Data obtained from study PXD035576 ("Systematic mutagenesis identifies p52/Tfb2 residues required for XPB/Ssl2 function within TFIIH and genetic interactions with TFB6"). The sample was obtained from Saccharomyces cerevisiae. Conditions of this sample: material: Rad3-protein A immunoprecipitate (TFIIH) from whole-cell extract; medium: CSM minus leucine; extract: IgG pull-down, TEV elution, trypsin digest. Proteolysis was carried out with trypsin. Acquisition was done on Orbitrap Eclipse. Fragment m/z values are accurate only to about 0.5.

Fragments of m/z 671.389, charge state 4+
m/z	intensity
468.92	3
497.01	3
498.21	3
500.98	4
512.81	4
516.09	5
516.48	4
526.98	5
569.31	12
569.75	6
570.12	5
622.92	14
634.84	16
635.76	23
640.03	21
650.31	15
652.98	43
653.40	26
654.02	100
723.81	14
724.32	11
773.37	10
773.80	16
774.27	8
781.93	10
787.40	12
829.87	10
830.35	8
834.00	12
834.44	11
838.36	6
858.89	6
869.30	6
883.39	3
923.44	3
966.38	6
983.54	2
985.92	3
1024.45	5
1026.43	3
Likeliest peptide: GSIIKVLEALIVFLNAHLAFNSANK, probability 0.90
Mods: none
Calculated monoisotopic mass: 2681.5269 Da
Protein: General transcription and DNA repair factor IIH subunit TFB4 (TFB4, Q12004)
Taxon: Saccharomyces cerevisiae
Observed mass: 2681.527 Da
Fragment ions: 512.81 [b(10)++] | 569.31 [b(11)++] | 650.31 [y(12)++] | 723.81 [y(13)++] | 773.80 [y(14)++] | 829.87 [y(15)++] | 983.54 [y(9)-H2O] | 1024.45 [b(10)]